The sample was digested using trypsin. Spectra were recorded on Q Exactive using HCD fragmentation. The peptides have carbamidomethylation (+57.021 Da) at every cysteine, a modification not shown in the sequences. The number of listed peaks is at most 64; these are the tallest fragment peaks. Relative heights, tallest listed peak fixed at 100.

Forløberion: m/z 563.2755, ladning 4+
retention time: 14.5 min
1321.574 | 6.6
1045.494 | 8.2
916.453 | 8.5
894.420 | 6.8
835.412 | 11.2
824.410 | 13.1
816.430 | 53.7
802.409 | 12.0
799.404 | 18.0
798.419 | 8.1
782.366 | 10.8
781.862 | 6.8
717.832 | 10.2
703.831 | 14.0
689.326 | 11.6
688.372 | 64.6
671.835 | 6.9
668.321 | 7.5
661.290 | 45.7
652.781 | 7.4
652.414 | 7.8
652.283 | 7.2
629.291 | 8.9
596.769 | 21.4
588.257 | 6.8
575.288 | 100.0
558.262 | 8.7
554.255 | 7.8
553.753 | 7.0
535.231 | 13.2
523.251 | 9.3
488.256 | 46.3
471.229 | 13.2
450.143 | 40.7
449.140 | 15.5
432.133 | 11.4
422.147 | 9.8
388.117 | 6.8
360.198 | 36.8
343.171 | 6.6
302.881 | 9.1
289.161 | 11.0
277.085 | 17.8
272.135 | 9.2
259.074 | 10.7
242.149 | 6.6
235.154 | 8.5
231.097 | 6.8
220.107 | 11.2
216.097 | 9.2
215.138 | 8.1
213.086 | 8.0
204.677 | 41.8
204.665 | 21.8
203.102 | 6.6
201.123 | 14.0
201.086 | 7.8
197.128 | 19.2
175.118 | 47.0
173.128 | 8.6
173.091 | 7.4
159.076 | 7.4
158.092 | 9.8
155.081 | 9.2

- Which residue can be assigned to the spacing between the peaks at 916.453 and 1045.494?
  The distance between the peaks is 129.041, which fits the residue mass of glutamate (E), 129.043.

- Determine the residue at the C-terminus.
  Arginine, R.

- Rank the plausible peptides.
    KKMEGDLNEM(ox)EIQLSQANR, probability 0.99

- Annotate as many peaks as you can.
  [(175.12, "y1"), (289.16, "y2"), (360.20, "y3"), (488.26, "y4"), (575.29, "y5"), (688.37, "y6"), (816.43, "y7"), (689.33, "b6"), (802.41, "b7"), (916.45, "b8"), (1045.49, "b9"), (523.25, "b9++"), (596.77, "b10++"), (1321.57, "b11"), (661.29, "b11++"), (717.83, "b12++"), (781.86, "b13++"), (158.09, "y1-NH3"), (272.14, "y2-NH3"), (343.17, "y3-NH3"), (471.23, "y4-NH3"), (558.26, "y5-NH3"), (798.42, "y7-H2O"), (799.40, "y7-NH3"), (588.26, "b10-NH3++"), (652.28, "b11-H2O++"), (652.78, "b11-NH3++"), (173.13, "internal LS-CO"), (201.12, "internal LS"), (216.10, "internal SQ"), (242.15, "internal IQ"), (259.07, "internal EM(ox)-H2O"), (277.09, "internal EM(ox)"), (782.37, "b13++ iso1")]

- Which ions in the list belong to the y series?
  y1, y2, y3, y4, y5, y6 and y7.